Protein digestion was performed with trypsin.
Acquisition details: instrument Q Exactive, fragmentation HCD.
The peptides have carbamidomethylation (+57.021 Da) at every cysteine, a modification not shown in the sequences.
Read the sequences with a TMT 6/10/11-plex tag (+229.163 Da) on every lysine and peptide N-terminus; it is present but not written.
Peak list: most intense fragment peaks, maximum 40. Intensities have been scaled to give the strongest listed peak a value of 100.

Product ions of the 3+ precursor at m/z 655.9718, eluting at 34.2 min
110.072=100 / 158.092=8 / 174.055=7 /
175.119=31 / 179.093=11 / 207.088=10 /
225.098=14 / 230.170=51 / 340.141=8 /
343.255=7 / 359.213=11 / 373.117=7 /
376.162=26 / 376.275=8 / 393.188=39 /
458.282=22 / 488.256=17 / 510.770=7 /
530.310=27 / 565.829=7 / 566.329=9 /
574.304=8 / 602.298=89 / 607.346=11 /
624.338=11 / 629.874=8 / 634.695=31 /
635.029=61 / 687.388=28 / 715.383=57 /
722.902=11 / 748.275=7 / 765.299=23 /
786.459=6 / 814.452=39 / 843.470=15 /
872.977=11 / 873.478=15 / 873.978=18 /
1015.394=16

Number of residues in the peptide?
It has 13 residues.

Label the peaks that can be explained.
175.119 is y1; 393.188 is y2; 765.299 is y5; 1015.394 is y7; 359.213 is b1; 488.256 is b2; 602.298 is b3; 715.383 is b4; 814.452 is b5; 158.092 is y1-17; 376.162 is y2-17; 748.275 is y5-17; 510.770 is b7-18^2; 574.304 is a3; 687.388 is a4; 786.459 is a5; 207.088 is HS-18 internal; 225.098 is HS internal; 373.117 is PCD internal; 110.072 is H immonium; 230.170 is tag ion

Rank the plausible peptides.
EENIVHSYPCDW(+31.99)R [90%]

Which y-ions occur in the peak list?
y1, y2, y5 and y7.